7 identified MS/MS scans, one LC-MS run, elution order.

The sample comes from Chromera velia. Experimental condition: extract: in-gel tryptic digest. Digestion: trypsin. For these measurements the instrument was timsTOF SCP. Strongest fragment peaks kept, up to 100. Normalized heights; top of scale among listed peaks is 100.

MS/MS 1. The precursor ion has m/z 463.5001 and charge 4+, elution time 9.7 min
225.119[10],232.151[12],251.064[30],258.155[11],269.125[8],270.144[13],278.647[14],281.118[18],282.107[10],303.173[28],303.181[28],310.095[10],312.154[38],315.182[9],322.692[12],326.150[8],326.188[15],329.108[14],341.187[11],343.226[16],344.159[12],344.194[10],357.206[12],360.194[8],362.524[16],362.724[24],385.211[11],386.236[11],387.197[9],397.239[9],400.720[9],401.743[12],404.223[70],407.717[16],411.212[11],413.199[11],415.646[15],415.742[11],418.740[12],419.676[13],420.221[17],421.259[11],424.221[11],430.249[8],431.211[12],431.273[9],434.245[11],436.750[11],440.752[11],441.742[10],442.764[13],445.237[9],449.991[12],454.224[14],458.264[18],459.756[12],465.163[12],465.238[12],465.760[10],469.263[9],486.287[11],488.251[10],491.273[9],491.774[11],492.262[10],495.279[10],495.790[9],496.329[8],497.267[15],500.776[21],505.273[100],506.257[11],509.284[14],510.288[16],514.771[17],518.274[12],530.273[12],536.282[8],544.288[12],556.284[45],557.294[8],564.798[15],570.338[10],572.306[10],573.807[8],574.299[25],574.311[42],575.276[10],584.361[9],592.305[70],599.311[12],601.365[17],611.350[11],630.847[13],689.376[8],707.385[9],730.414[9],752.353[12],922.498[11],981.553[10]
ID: SKGKDITVTSELSTTQR - 0.99
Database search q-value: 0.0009
Peak annotations: {"303.181": "y2 +QR", "404.223": "y3 +T", "505.273": "y4 +T", "592.305": "y5 +S", "441.742": "y16^4", "315.182": "b6^2", "730.414": "b7 +T", "465.760": "b9^2 +VT", "509.284": "b10^2 +S", "573.807": "b11^2 +E", "387.197": "y3-17", "488.251": "y4-17", "574.299": "y5-18", "575.276": "y5-17", "344.194": "y6-18^2", "611.350": "b6-18", "500.776": "b10-17^2", "564.798": "b11-18^2", "431.211": "int(TSEL)", "458.264": "int(KDIT)"}

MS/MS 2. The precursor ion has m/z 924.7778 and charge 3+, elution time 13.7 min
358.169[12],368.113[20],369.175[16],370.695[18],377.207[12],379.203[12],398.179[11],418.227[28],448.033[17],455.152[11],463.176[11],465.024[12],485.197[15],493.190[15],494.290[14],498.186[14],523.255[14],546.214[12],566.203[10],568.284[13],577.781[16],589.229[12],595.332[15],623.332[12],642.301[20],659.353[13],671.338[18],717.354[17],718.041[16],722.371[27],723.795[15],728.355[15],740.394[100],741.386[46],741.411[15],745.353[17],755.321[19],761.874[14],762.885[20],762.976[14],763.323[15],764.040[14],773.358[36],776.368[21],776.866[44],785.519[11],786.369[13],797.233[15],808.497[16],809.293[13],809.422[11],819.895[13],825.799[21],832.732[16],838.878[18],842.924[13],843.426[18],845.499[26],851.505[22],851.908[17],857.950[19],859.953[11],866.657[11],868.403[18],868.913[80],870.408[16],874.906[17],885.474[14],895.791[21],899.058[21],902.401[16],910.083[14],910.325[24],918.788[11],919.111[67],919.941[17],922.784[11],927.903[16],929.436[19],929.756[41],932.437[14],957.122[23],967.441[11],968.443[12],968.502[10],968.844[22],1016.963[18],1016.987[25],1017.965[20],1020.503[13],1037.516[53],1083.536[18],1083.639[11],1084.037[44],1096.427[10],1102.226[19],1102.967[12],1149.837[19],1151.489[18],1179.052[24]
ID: LYSKTESEVPSPDGQEGEVPPQAEAK - 0.90
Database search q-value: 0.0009
Peak annotations: {"418.227": "y4", "740.394": "y7 +PPQ", "370.695": "y7^2", "968.502": "y9 +EV", "577.781": "y11^2 +EG", "776.368": "y15^2", "819.895": "y16^2 +S", "868.403": "y17^2 +P", "832.732": "y24^3", "722.371": "b6", "1037.516": "b9 +SEV", "717.354": "b13^2", "967.441": "b18^2", "1016.963": "b19^2 +V", "1016.987": "y20-18^2", "1020.503": "b9-17", "918.788": "precursor-18^3", "919.111": "precursor-17^3", "523.255": "int(PPQAE)"}

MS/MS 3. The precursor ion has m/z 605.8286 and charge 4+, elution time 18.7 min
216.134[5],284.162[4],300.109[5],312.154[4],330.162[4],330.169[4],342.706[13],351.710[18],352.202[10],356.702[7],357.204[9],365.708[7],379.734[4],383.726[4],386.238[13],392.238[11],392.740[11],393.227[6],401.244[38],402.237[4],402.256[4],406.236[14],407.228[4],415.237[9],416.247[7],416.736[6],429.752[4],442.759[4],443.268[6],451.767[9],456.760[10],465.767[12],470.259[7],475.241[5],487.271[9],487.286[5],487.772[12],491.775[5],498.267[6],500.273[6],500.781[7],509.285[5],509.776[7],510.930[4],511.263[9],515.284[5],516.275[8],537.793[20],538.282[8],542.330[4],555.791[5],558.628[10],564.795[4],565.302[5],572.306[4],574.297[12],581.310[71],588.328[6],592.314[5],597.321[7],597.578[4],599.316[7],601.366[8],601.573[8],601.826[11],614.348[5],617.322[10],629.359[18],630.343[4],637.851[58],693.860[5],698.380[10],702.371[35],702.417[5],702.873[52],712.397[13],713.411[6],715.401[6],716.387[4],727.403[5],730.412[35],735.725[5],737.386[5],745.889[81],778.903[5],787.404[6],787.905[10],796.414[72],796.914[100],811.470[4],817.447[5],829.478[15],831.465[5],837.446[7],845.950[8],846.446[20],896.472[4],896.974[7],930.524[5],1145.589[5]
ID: SKGKDITVTSELSTTQRLWNR - 0.99
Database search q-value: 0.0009
Peak annotations: {"475.241": "y3 +WNR", "588.328": "y4 +L", "487.271": "y7^2 +TQR", "537.793": "y8^2 +T", "581.310": "y9^2 +S", "637.851": "y10^2 +L", "702.371": "y11^2 +E", "745.889": "y12^2 +S", "796.414": "y13^2 +T", "845.950": "y14^2 +V", "896.472": "y15^2 +T", "735.725": "y19^3", "216.134": "b2 +SK", "516.275": "b5 +GKD", "629.359": "b6 +I", "730.412": "b7 +T", "365.708": "b7^2", "829.478": "b8 +V", "415.237": "b8^2", "930.524": "b9 +T", "465.767": "b9^2", "509.285": "b10^2 +S", "630.343": "b12^2 +EL", "727.403": "y5-17", "572.306": "y9-18^2", "693.860": "y11-17^2", "787.404": "y13-18^2", "787.905": "y13-17^2", "498.267": "b5-18", "712.397": "b7-18", "356.702": "b7-18^2", "811.470": "b8-18", "406.236": "b8-18^2", "456.760": "b9-18^2", "500.273": "b10-18^2", "564.795": "b11-18^2", "601.366": "a6", "702.417": "a7", "601.573": "precursor-17^4", "601.826": "precursor-17^4 iso1", "702.873": "y11^2 iso1", "796.914": "y13^2 iso1", "896.974": "y15^2 iso1"}

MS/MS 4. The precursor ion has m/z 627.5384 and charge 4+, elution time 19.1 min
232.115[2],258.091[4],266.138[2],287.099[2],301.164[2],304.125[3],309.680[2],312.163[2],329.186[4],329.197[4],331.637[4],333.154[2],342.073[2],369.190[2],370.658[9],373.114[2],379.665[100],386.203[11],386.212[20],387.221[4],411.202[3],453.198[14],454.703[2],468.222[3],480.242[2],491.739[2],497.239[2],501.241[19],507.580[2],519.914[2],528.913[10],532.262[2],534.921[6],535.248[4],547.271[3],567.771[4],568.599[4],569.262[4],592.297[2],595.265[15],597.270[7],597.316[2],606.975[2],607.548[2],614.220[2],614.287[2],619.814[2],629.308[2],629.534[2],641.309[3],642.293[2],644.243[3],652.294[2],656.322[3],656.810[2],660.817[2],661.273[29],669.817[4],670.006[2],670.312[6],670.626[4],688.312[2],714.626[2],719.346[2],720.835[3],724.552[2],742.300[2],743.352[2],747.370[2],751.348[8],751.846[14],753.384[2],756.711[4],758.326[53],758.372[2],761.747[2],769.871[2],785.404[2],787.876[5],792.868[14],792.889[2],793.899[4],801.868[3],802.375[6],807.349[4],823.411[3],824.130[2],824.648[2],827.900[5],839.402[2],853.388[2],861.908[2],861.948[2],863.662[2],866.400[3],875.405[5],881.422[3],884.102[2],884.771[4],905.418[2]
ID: GSRFM(ox)PDKQAFGYTFPC(cam)DGPGR - 0.99
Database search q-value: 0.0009
Peak annotations: {"329.197": "y3 +PGR", "386.212": "y4 +G", "501.241": "y5 +D", "661.273": "y6 +C(cam)", "758.326": "y7 +P", "379.665": "y7^2", "453.198": "y8^2 +F", "301.164": "b3 +GSR", "595.265": "b5 +FM(ox)", "807.349": "b7 +PD", "468.222": "b8^2 +K", "532.262": "b9^2 +Q", "567.771": "b10^2 +A", "641.309": "b11^2 +F", "669.817": "b12^2 +G", "751.348": "b13^2 +Y", "801.868": "b14^2 +T", "534.921": "b14^3", "875.405": "b15^2 +F", "312.163": "y3-17", "369.190": "y4-17", "644.243": "y6-17", "370.658": "y7-18^2", "660.817": "b12-18^2", "792.868": "b14-18^2", "866.400": "b15-18^2", "258.091": "int(PC(cam))", "751.846": "b13^2 iso1", "802.375": "b14^2 iso1"}

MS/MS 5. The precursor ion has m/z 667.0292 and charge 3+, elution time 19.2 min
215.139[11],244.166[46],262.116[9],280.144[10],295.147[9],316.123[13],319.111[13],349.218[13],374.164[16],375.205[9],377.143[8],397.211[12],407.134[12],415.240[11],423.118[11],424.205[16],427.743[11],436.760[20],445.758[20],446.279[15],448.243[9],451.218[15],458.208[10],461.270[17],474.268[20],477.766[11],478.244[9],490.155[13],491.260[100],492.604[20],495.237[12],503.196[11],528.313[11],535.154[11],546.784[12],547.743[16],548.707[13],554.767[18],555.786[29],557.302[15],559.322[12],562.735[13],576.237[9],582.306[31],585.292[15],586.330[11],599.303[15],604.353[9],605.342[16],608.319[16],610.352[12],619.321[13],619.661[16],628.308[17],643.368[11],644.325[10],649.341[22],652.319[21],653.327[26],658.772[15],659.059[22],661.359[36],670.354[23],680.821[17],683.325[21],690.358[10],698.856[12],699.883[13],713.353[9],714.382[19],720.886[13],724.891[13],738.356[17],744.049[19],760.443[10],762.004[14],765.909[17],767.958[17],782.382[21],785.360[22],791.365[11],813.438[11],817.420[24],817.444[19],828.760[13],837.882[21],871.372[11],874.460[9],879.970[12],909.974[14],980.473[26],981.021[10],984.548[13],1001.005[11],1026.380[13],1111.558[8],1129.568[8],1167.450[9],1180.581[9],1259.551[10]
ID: KTFNLVVSEPSHTAIMPK - 0.90
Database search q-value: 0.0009
Peak annotations: {"244.166": "y2 +PK", "375.205": "y3 +M", "559.322": "y5 +AI", "555.786": "y10^2", "599.303": "y11^2 +S", "491.260": "b4", "604.353": "b5 +L", "670.354": "b12^2", "720.886": "b13^2 +T", "546.784": "y10-18^2", "1180.581": "y11-17", "586.330": "b5-18", "349.218": "a3", "661.359": "precursor-17^3"}

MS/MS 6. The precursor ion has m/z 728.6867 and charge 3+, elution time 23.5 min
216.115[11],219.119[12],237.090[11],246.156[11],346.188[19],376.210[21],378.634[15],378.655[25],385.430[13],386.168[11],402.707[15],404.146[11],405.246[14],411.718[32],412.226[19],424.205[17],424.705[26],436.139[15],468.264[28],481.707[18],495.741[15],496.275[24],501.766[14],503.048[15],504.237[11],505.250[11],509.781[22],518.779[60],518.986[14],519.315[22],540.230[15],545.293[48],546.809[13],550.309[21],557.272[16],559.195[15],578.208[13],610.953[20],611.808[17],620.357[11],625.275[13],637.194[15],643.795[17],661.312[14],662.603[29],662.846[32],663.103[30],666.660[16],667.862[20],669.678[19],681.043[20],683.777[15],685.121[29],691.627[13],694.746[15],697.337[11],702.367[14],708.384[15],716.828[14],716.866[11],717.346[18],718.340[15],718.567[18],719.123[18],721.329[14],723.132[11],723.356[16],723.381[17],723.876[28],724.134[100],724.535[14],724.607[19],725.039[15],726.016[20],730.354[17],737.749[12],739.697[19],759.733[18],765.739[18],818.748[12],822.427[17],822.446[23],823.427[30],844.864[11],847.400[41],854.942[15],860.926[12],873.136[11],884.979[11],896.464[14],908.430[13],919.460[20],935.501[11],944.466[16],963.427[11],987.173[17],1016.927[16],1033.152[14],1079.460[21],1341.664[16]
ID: RVFFSANITADDPDEM(ox)IAR - 0.90
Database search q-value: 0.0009
Peak annotations: {"246.156": "y2 +AR", "847.400": "y7", "424.205": "y7^2", "481.707": "y8^2 +D", "625.275": "y11^2 +TAD", "550.309": "b4", "708.384": "b6 +SA", "822.427": "b7 +N", "411.718": "b7^2", "935.501": "b8 +I", "468.264": "b8^2", "518.779": "b9^2 +T", "611.808": "b11^2 +AD", "346.188": "b6-17^2", "402.707": "b7-18^2", "509.781": "b9-18^2", "545.293": "b10-18^2"}

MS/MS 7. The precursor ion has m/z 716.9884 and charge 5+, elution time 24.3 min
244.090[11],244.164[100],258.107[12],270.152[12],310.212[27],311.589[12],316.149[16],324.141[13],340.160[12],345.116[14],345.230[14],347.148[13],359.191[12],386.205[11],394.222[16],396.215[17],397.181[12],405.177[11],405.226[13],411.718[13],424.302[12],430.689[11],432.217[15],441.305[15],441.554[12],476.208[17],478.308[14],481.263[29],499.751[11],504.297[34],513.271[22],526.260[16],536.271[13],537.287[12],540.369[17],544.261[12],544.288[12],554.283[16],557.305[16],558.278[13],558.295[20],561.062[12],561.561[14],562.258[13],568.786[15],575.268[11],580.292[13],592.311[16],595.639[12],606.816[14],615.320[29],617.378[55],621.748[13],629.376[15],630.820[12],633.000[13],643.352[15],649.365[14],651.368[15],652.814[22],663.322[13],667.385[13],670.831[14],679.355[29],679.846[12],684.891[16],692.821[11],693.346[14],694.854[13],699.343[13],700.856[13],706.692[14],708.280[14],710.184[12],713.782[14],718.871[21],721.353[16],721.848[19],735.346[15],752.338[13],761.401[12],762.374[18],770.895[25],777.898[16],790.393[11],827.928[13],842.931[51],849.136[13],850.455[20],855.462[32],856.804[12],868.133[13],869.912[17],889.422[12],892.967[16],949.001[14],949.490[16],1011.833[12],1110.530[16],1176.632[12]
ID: TRFVLTNEGPNQLTILVGSQQGPKSEPTTKDPK - 0.90
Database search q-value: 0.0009
Peak annotations: {"244.164": "y2 +PK", "359.191": "y3 +D", "770.895": "y14^2", "842.931": "y16^2 +GS", "949.001": "y18^2 +LV", "633.000": "y18^3", "1176.632": "y22^2", "405.226": "b3 +TRF", "504.297": "b4 +V", "617.378": "b5 +L", "481.263": "b8^2 +TNE", "558.295": "b10^2 +GP", "615.320": "b11^2 +N", "679.355": "b12^2 +Q", "762.374": "y14-17^2", "670.831": "b12-17^2", "777.898": "b14-17^2", "340.160": "int(PNQ)", "397.181": "int(GPNQ)", "441.305": "int(LTIL)"}